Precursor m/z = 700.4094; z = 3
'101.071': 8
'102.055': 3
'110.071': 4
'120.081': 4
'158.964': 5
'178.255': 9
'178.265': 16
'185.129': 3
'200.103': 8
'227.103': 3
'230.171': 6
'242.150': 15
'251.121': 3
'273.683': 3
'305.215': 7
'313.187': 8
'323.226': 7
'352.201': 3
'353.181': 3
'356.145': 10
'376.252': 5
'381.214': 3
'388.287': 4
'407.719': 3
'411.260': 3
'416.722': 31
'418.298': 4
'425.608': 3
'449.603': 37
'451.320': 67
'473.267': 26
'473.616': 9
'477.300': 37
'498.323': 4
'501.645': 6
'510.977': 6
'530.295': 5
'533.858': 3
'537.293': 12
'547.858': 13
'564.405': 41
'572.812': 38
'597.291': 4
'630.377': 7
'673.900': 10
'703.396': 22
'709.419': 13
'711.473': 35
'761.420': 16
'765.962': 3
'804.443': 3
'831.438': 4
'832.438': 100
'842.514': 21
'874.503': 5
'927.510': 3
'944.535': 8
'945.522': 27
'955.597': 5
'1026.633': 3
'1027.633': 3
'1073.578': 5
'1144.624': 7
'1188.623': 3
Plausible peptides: {"[TMTpro]-ATPEEIQALMFLK[TMTpro]": "99%"}
Precursor error: +3.3 ppm
Backbone bonds with an ion: 11 of 12
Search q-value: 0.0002
Protein's organism: Mus musculus
Measured neutral mass: 2098.206 Da
Order not fixed by the main ion series: P3-E4
Marked peaks:
101.07 Q immonium
102.06 E immonium
120.08 F immonium
185.13 internal AL
200.10 internal QA
227.10 internal PE
242.15 internal IQ
305.22 tag ion
313.19 internal IQA
356.15 internal PEE
376.25 b1
451.32 y1
477.30 b2
564.41 y2
597.29 internal PEEIQ
703.40 b4
711.47 y3
804.44 a5
832.44 b5
842.51 y4
927.51 b6-H2O
945.52 b6
955.60 y5
1026.63 y6
1027.63 y6 isotope
1073.58 b7
1144.62 b8

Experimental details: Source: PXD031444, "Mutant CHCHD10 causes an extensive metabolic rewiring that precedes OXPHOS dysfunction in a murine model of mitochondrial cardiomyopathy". Species sampled: Mus musculus. Sample conditions: material: heart. Digestion was done with trypsin. Instrument: Orbitrap Fusion Lumos, HCD.